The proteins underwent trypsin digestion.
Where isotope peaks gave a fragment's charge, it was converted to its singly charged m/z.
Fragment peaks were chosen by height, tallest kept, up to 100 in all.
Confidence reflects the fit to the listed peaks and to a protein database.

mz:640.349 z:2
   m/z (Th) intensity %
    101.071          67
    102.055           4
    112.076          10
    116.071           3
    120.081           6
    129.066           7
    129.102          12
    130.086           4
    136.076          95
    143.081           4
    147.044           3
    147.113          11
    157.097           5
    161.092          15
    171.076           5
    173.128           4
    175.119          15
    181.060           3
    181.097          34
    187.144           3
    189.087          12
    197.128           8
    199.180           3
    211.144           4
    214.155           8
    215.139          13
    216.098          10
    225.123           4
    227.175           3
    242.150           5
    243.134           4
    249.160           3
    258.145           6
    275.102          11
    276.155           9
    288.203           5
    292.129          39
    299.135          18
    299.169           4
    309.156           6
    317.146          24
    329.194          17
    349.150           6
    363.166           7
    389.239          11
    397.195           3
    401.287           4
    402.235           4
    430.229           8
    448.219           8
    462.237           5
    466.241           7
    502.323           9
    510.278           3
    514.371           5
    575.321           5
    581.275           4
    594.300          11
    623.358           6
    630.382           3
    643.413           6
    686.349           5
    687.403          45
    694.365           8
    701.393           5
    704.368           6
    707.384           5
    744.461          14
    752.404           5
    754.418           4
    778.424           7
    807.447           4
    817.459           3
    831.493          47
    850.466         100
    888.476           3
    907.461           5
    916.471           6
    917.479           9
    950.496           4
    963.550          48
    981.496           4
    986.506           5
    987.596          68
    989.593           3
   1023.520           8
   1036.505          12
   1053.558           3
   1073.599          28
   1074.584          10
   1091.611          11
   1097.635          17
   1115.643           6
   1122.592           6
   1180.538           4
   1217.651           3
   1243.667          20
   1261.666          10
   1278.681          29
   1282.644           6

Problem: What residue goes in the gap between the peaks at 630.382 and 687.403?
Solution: The distance between the peaks is 57.021, which fits the residue mass of glycine (G), 57.021.

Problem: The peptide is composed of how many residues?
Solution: Length: 11 residues.

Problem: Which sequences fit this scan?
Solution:
1. TSQIYGQLLEK - 99%

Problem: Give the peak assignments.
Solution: 101.071 [immonium Q], 102.055 [immonium E], 129.102 [y1-H2O], 130.086 [y1-NH3], 136.076 [immonium Y], 147.113 [y1], 161.092 [a2], 171.076 [b2-H2O], 189.087 [b2], 258.145 [y2-H2O], 276.155 [y2], 299.135 [b3-H2O], 299.169 [int. GQL], 317.146 [b3], 349.150 [int. YGQ], 389.239 [y3], 402.235 [a4], 430.229 [b4], 462.237 [int. QIYG], 502.323 [y4], 630.382 [y5], 687.403 [y6], 850.466 [y7], 963.550 [y8], 1073.599 [y9-H2O], 1074.584 [y9-NH3], 1091.611 [y9]

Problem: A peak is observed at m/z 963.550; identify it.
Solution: For m/z 963.550, the assignment is y8: the last 8 residues (IYGQLLEK), charge 1+.